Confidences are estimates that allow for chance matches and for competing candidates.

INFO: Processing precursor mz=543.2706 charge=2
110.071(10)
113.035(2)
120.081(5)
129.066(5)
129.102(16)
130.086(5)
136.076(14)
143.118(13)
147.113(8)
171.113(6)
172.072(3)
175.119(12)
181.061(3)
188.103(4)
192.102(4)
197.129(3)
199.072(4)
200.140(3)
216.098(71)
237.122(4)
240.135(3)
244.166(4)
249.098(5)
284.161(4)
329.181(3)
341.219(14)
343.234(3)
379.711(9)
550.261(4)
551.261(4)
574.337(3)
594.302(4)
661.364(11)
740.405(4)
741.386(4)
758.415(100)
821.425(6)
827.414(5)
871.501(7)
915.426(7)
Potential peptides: {"AVADDC(+57.02)LPPK": "90%"}
Formula: C46H76N12O16S; Calculated mass: 1084.5223 Da; Precursor error: +4.0 ppm; Order taken from the database: A1-V2, A3-L7
Fragment ions: [(129.102, "y1-H2O"), (130.086, "y1-NH3"), (143.118, "a2"), (147.113, "y1"), (171.113, "b2"), (244.166, "y2"), (341.219, "y3"), (915.426, "y8")]
Further peaks fit a co-eluting peptide: TNIPSNTAIR/2 at m/z 543.80, with y1 175.119, b2 216.098, b3 329.181, y6 661.364, y7 758.415, y8 871.501

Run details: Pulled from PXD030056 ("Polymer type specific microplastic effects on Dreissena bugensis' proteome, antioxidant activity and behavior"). The biological source of the sample is Dreissena rostriformis bugensis. The sample: material: digestive gland. Digestion was done with trypsin. The mass spectrometer was Q Exactive HF-X.